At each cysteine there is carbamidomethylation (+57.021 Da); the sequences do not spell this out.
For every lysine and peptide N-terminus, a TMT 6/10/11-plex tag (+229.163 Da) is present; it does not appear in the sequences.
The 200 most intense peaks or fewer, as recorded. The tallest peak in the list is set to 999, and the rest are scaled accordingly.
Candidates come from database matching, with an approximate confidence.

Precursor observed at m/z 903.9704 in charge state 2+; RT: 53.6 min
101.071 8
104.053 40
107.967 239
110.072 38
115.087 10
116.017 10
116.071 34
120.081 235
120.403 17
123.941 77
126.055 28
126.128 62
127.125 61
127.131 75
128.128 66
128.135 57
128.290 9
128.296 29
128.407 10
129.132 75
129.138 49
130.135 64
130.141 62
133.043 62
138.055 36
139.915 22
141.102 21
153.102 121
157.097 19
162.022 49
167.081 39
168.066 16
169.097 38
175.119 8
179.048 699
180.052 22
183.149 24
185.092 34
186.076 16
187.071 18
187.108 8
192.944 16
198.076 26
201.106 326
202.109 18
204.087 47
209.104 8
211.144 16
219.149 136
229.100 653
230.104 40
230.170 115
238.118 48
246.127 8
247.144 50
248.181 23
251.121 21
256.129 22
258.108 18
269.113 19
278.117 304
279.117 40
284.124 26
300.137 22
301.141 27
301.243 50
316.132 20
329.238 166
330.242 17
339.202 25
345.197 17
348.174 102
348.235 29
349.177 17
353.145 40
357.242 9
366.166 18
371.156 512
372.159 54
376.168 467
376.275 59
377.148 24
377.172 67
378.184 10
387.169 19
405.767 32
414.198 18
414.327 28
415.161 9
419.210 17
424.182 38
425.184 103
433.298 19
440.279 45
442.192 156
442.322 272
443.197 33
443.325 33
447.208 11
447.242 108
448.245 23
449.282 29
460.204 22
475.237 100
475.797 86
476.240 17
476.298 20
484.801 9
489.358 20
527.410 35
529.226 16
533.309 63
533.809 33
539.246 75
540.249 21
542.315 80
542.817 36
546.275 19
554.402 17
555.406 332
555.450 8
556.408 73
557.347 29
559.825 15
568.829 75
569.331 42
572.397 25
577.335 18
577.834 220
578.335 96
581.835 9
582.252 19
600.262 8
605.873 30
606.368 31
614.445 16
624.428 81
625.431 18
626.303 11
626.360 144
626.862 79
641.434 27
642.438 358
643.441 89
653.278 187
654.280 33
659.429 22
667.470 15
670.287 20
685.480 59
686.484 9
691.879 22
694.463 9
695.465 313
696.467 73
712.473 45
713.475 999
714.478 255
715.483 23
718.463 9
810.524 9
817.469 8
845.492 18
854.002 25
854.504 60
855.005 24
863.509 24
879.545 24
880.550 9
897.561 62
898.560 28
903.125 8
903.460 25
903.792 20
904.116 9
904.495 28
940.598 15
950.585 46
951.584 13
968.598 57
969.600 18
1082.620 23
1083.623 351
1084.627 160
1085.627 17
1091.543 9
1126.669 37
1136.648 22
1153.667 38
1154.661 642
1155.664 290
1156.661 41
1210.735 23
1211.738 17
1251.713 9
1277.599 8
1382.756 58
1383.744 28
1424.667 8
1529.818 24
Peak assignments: 179.048 (y1) | 278.117 (y2) | 425.184 (y3) | 653.278 (y5) | 329.238 (b1) | 442.322 (b2) | 555.406 (b3) | 642.438 (b4) | 713.475 (b5) | 810.524 (b6) | 897.561 (b7) | 968.598 (b8) | 1083.623 (b9) | 1154.661 (b10) | 1251.713 (b11) | 1382.756 (b12) | 1529.818 (b13) | 624.428 (b4-H2O) | 695.465 (b5-H2O) | 879.545 (b7-H2O) | 950.585 (b8-H2O) | 1136.648 (b10-H2O) | 301.243 (a1) | 414.327 (a2) | 527.410 (a3) | 614.445 (a4) | 685.480 (a5) | 940.598 (a8) | 1126.669 (a10) | 141.102 (internal AP-CO) | 157.097 (internal PS-CO) | 167.081 (internal PS-H2O) | 169.097 (internal AP) | 185.092 (internal PS) | 187.071 (internal AD) | 201.106 (internal PM-CO) | 219.149 (internal FV-CO) | 229.100 (internal PM) | 238.118 (internal SAP-H2O) | 247.144 (internal FV) | 251.121 (internal MF-CO) | 256.129 (internal SAP) | 258.108 (internal ADA) | 279.117 (internal MF) | 284.124 (internal DAP) | 300.137 (internal APM) | 371.156 (internal PSAD) | 376.168 (internal PMF) | 378.184 (internal MFV) | 415.161 (internal DAPM) | 442.192 (internal PSADA) | 447.208 (internal APMF) | 475.237 (internal PMFV) | 539.246 (internal PSADAP) | 104.053 (immonium M) | 120.081 (immonium F) | 133.043 (immonium C(cam)) | 230.170 (whole tag) | 126.128 (reporter ion) | 127.125 (reporter ion) | 127.131 (reporter ion) | 128.128 (reporter ion) | 128.135 (reporter ion) | 129.132 (reporter ion) | 129.138 (reporter ion) | 130.135 (reporter ion) | 130.141 (reporter ion) | 180.052 (y1 iso1) | 202.109 (internal PM-CO iso1) | 230.104 (internal PM iso1) | 330.242 (b1 iso1) | 372.159 (internal PSAD iso1) | 377.172 (internal PMF iso1) | 443.197 (internal PSADA iso1) | 443.325 (b2 iso1) | 476.240 (internal PMFV iso1) | 540.249 (internal PSADAP iso1) | 556.408 (b3 iso1) | 625.431 (b4-H2O iso1) | 643.441 (b4 iso1) | 654.280 (y5 iso1) | 686.484 (a5 iso1) | 696.467 (b5-H2O iso1) | 714.478 (b5 iso1) | 715.483 (b5 iso2) | 880.550 (b7-H2O iso1) | 898.560 (b7 iso1) | 951.584 (b8-H2O iso1) | 969.600 (b8 iso1) | 1084.627 (b9 iso1) | 1085.627 (b9 iso2) | 1155.664 (b10 iso1) | 1156.661 (b10 iso2)
ID: VIISAPSADAPMFVC - 99%
Modified residues: only the fixed ones
Theoretical neutral mass: 1805.9259 Da
Backbone bonds with an ion: 14 of 14
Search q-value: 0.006
Protein: Glyceraldehyde-3-phosphate dehydrogenase (D7RF64)
Residues: 116-130
Measured neutral mass: 1805.926 Da
Peptide ends: one end was not made by the enzyme
Order not shown by the fragments: none

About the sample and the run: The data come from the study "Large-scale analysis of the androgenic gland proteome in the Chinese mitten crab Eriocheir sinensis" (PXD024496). The sample material stems from Eriocheir sinensis. The sample: material: androgenic gland. The digestion used trypsin. Spectra were acquired by HCD fragmentation; the instrument was Q Exactive HF.